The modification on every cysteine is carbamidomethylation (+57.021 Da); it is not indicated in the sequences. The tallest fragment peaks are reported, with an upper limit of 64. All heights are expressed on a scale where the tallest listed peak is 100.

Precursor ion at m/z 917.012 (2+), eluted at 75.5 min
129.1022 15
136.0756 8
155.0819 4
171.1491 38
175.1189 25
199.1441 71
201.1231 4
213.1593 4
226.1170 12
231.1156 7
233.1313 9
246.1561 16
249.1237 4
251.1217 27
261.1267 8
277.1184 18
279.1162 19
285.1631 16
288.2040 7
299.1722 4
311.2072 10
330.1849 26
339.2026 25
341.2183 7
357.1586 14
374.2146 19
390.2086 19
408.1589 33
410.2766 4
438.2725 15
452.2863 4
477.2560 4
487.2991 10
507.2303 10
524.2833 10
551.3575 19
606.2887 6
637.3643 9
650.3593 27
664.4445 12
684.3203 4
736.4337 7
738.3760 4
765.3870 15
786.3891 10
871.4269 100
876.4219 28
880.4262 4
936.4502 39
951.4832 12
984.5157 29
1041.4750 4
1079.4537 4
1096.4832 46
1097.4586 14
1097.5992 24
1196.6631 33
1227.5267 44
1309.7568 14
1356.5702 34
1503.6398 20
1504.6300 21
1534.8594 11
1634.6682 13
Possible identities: {"LGQPGAIVLLPATPDAGSR": "90%"}
Modifications: none
Chemical formula: C81H137N23O25
Calculated monoisotopic mass: 1832.0156 Da
Protein match: sulfate adenylyltransferase (cysN, Q1D9W7)
Position in protein: 469-487
Species: Myxococcus xanthus
Observed mass: 1832.009 Da
Stretches of unproven order: L1-Q3, P4-A6, P11-D15, A16-S18
Assigned peaks: 175.1189 y1, 390.2086 y4, 871.4269 y9, 984.5157 y10, 1097.5992 y11, 1196.6631 y12, 1309.7568 y13, 1534.8594 y16, 299.1722 b3, 524.2833 b6, 637.3643 b7, 736.4337 b8, 226.1170 internal PGA, 339.2026 internal PGAI, 341.2183 internal GAIV, 438.2725 internal PGAIV, 551.3575 internal PGAIVL

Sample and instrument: In terms of species, the sample is from Myxococcus xanthus DK 1622. Sample conditions: strain: DK1622 derivative. Protease: trypsin. MS/MS acquired on Q Exactive.